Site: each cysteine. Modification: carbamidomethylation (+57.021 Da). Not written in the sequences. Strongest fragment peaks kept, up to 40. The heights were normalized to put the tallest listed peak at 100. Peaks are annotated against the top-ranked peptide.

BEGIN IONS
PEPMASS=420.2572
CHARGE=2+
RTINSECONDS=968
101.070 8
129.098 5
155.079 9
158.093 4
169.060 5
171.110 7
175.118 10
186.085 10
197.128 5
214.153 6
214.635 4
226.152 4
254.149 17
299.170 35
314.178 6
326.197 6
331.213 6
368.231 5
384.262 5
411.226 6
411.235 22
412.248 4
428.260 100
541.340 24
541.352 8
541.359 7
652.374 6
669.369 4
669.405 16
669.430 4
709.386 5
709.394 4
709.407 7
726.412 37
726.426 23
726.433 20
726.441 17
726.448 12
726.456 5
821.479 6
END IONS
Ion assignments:
y4: 428.260
b3: 299.170
y5: 541.340
y7: 726.426
y4-NH3: 411.235
int PGV: 254.149
y6: 669.405
int GQ: 186.085
y1: 175.118
int PG: 155.079
imm(Q): 101.070
b2: 171.110
y3: 331.213
y3-NH3: 314.178
y6-NH3: 652.374
a4: 384.262
y1-NH3: 158.093
y7-NH3: 709.394
y4²⁺: 214.635
b4: 412.248
Suggested sequence: IGQLPGVR
Chance of being right: 0.99
Alternatives: -
Mods: none
Elemental formula: C37H66N12O10
Calculated monoisotopic mass: 838.5025 Da
Precursor mass error: -3.1 ppm
Share of listed intensity explained: 65%
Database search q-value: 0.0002
Measured neutral mass: 838.500 Da
Residues the ladder does not order: G6-V7

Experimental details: Recorded for this sample: organism: Mycobacterium bovis BCG; medium: Sauton medium; extract: SDS-PAGE gel band, in-gel trypsin digest. Protease for the digest: trypsin. Instrument for these spectra: TripleTOF 5600.